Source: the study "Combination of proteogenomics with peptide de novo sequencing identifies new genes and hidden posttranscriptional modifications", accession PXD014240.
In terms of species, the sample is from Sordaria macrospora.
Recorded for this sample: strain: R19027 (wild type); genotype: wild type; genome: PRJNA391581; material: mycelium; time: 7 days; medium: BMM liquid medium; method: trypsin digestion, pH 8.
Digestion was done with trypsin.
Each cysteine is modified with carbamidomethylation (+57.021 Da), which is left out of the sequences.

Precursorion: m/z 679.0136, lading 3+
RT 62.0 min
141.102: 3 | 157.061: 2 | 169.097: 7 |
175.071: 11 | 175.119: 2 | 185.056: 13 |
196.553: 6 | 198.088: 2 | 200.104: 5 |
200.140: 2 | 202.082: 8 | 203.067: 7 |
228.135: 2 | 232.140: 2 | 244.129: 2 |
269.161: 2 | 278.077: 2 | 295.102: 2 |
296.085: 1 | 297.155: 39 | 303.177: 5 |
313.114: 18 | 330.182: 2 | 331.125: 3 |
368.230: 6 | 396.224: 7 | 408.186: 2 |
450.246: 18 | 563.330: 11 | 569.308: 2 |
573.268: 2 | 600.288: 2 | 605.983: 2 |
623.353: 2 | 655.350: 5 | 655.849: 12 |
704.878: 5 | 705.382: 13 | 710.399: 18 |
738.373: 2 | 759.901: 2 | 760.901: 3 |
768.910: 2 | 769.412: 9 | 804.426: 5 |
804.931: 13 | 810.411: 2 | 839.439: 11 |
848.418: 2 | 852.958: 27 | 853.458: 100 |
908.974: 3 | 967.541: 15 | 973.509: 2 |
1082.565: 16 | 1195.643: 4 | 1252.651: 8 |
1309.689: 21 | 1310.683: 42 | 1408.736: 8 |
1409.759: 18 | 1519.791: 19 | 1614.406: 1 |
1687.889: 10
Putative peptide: DSQPAQVGGIDKEFIFAGR
Match probability: 99%
Molecular formula: C90H139N25O29
Calculated mass: 2034.0171 Da
Precursor mass error: +0.9 ppm
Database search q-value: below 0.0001
From protein: Vacuolar aminopeptidase 1 (SMACR_04402, A0A8S8ZKZ4)
Precursor neutral mass: 2034.019 Da
Fragment annotation: 141.10 int(PA-CO), 169.10 int(PA), 175.07 a2, 175.12 y1, 185.06 b2-H2O, 200.10 int(AQ), 200.14 int(QV-CO), 203.07 b2, 228.14 int(QV), 232.14 y2, 244.13 int(DK), 297.16 int(QPA), 303.18 y3, 313.11 b3-H2O, 331.13 b3, 396.22 int(PAQV), 450.25 y4, 563.33 y5, 655.35 y12^2, 704.88 y13^2, 710.40 y6, 759.90 y14-H2O^2, 768.91 y14^2, 804.43 y15^2, 839.44 y7, 852.96 y16^2, 967.54 y8, 1082.57 y9, 1195.64 y10, 1252.65 y11, 1309.69 y12, 1519.79 y14-NH3, 1687.89 y16-NH3